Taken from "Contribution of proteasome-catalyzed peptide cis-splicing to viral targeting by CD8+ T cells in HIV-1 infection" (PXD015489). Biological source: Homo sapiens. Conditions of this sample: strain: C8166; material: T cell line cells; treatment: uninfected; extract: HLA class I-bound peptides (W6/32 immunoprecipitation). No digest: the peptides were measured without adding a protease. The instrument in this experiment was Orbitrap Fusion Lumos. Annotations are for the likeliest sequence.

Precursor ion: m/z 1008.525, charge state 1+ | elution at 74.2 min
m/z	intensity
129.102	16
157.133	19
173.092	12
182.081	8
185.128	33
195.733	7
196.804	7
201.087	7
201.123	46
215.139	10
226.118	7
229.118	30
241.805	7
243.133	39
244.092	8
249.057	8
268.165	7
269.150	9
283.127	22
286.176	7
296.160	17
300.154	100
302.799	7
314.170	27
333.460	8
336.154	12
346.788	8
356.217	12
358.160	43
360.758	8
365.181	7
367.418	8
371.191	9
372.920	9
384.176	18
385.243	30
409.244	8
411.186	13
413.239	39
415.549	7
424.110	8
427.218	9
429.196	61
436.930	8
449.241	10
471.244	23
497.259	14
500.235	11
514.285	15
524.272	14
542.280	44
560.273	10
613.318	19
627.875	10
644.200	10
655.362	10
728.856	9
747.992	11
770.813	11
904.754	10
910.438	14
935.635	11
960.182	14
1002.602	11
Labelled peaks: 157.133: a2, 182.081: y1, 185.128: b2, 268.165: int IAT-H2O, 283.127: y2, 286.176: int IAT, 296.160: int EIA-H2O, 300.154: b3, 314.170: int EIA, 336.154: y3-H2O, 356.217: int IEI, 358.160: int DIE, 385.243: a4, 413.239: b4, 449.241: y4-H2O, 471.244: int LDIE, 514.285: a5, 524.272: b5-H2O, 542.280: b5, 655.362: b6
Ranking:
* ALDIEIATY: 60%
* ALDLEIATY: 35%
I/L variants: identical fragment masses.
Observed mass: 1007.518 Da